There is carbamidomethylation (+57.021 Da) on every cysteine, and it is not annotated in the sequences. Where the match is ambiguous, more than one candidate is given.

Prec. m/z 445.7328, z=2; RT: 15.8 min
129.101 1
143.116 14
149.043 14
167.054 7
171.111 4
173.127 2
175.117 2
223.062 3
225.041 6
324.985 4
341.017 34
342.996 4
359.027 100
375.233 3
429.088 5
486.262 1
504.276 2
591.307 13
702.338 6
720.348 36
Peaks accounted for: 143.116 a2, 171.111 b2, 175.117 y1, 375.233 y3, 486.262 y4-H2O, 504.276 y4, 591.307 y5, 702.338 y6-H2O, 720.348 y6
Leading candidate: AVESETVR
Probability: 99%
PTMs: none
Monoisotopic mass: 889.4505 Da
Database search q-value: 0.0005
Protein match: E3 ubiquitin-protein ligase Bre1 (Bre1, Q9VRP9)
Neutral mass: 889.451 Da

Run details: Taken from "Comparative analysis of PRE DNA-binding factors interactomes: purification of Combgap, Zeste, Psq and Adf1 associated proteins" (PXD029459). Sample: Drosophila melanogaster. Affinity purification coupled to mass spectrometry was used to identify proteins associated with four Polycomb Response Element DNA-binding factors (Combgap, Psq, Zeste and Adf1) in Drosophila. Nuclear extracts from S2 cells were immunoprecipitated with polyclonal antibodies against each factor or with non-immune rabbit IgG as a control, each in triplicate. Sample conditions: strain: S2 cells; material: nuclear extract; extract: immunoprecipitation eluate. The proteins had been digested by trypsin. MS used: Orbitrap Fusion Lumos.